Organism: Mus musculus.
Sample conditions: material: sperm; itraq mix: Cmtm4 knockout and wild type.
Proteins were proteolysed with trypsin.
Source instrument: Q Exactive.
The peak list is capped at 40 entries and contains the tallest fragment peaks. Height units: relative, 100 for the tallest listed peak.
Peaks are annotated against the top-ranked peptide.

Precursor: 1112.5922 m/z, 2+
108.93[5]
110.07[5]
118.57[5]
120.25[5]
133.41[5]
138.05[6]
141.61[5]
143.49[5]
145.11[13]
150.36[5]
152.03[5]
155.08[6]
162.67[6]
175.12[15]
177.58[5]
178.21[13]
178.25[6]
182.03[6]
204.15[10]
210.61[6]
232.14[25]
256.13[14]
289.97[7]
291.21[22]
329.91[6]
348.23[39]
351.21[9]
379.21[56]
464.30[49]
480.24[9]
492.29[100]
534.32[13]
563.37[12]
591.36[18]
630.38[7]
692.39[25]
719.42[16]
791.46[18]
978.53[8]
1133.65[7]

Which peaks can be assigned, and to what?
m/z 291.21: y1
m/z 348.23: y2
m/z 534.32: y3
m/z 692.39: y5
m/z 791.46: y6
m/z 232.14: b1
m/z 379.21: b2
m/z 492.29: b3
m/z 591.36: b4
m/z 719.42: b5
m/z 204.15: a1
m/z 351.21: a2
m/z 464.30: a3
m/z 563.37: a4
m/z 155.08: int(PG)
m/z 256.13: int(PGT)
m/z 145.11: intact tag

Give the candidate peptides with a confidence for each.
1. [+144.1021]-SFLVQPGTLC[+57.0215]WVTGWGK[+144.1021], near certain